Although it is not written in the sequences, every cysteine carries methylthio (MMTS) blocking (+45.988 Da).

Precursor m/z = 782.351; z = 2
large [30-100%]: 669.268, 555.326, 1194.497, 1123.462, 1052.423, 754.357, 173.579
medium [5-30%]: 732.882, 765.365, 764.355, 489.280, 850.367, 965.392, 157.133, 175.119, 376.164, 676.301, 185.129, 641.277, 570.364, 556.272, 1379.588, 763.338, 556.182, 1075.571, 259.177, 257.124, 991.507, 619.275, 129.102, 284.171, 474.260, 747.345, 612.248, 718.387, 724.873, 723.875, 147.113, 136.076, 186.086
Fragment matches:
  147.113 y1+ +K
  619.275 y5+
  676.301 y6+ +G
  763.338 y7+ +S
  850.367 y8+ +S
  965.392 y9+ +D
  1052.423 y10+ +S
  1123.462 y11+ +A
  1194.497 y12+ +A
  1379.588 y14+ +GQ
  185.129 b2+ +AL
  129.102 y1-H2O+
  157.133 a2+
  257.124 int. GQA
Leading candidate: ALGQAASDSSGPEDMK [firm, 99%]
Modified residues: none
Calculated mass: 1562.6883 Da
Intensity explained: 35%
Backbone bonds with an ion: 10 of 15
Protein: BOS complex subunit NOMO1 (Nomo1, Q6GQT9)
Position in protein: 1188-1203
Organism: Mus musculus
Stretches of unproven order: A1-L2, G3-Q4, P12-M15

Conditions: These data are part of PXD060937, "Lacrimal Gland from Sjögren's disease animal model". Source species: Mus musculus. Recorded for this sample: material: lacrimal gland; strain: NOR/LtJ (NOD-derived); health: Sjögren's disease model (dry eye); time: 38 weeks of age; extract: urea lysate, S-Trap tryptic digest. Digestion of the proteins employed trypsin. Acquisition details: instrument Orbitrap Fusion ETD, fragmentation HCD.